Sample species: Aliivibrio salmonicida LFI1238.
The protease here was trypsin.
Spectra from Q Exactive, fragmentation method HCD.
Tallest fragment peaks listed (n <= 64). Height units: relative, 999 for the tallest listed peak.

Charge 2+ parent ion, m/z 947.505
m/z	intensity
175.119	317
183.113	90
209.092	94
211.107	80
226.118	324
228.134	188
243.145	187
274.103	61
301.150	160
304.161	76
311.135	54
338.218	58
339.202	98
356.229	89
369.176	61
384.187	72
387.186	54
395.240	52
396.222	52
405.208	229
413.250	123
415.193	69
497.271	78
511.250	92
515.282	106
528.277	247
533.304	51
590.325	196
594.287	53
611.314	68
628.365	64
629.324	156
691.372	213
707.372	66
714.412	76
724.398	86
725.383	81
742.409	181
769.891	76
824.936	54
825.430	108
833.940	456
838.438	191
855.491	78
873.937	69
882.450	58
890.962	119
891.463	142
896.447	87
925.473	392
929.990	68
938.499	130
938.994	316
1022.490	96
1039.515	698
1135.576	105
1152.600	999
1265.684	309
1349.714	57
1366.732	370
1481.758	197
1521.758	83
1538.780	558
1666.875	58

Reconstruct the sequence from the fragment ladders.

A neutral mass of 1892.995 Da follows from the precursor at m/z 947.505 with charge 2+.

With water plus a proton (19.018) as the starting point, the y ladder from the C-terminus reads:
y1 175.119: +156.101 = R
y2 304.161: +129.042 = E
y3 405.208: +101.047 = T
y4 533.304: +128.096 = K
y5 590.325: +57.021 = G
y6 691.372: +101.047 = T
y7 838.438: +147.066 = F
y8 925.473: +87.035 = S
y9 1039.515: +114.042 = N
y10 1152.600: +113.085 = L/I
y11 1265.684: +113.084 = L/I
y12 1366.732: +101.048 = T
y13 1481.758: +115.026 = D
y14 1538.780: +57.022 = G
y15 1666.875: +128.095 = K
From the last y ion up to MH+: 227.13 = perhaps A + R, or L/I + N, or Q + V (order unknown)

b ladder, starting at 1.007 for a proton, read from the N-terminus:
b2 228.134: +227.127 = perhaps A + R, or L/I + N, or Q + V (order unknown)
b3 356.229: +128.095 = K
b4 413.250: +57.021 = G
b5 528.277: +115.027 = D
b6 629.324: +101.047 = T
b7 742.409: +113.085 = L/I
b8 855.491: +113.082 = L/I

From these steps alone: {227.127}KGDTLLNSFTGKTER. L = Leu or Ile.

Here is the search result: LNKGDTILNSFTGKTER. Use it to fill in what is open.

227.127 = LN (calculated 227.127)
The whole peptide comes to 1892.996 Da, against 1892.995 measured.

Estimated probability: 99%
Fragment assignments:
m/z 1152.60: y10+
m/z 1039.52: y9+
m/z 1538.78: y14+
m/z 833.94: y15++
m/z 925.47: y8+
m/z 1366.73: y12+
m/z 175.12: y1+
m/z 938.99: precursor-NH3++
m/z 1265.68: y11+
m/z 528.28: b5+
m/z 405.21: y3+
m/z 691.37: y6+
m/z 1481.76: y13+
m/z 590.33: y5+
m/z 838.44: y7+
m/z 228.13: b2+
m/z 243.15: int(NK)
m/z 742.41: b7+
m/z 301.15: int(KGD)
m/z 629.32: b6+
m/z 891.46: y16++ iso1
m/z 938.50: precursor-H2O++
m/z 413.25: b4+
m/z 890.96: y16++
m/z 825.43: y15-NH3++
m/z 1135.58: y10-NH3+
m/z 339.20: b3-NH3+
m/z 1022.49: y9-NH3+
m/z 511.25: b5-NH3+
m/z 356.23: b3+
m/z 724.40: b7-H2O+
m/z 1521.76: y14-NH3+
m/z 725.38: b7-NH3+
m/z 211.11: b2-NH3+
m/z 855.49: b8+
m/z 769.89: y14++
m/z 304.16: y2+
m/z 714.41: a7+
m/z 415.19: int(NKGD)
m/z 611.31: b6-H2O+
m/z 274.10: int(GDT)
m/z 882.45: y16-NH3++
m/z 1666.88: y15+
m/z 338.22: b3-H2O+
m/z 1349.71: y12-NH3+
m/z 387.19: int(GDTI)
m/z 824.94: y15-H2O++
m/z 396.22: b4-NH3+
m/z 395.24: b4-H2O+
m/z 533.30: y4+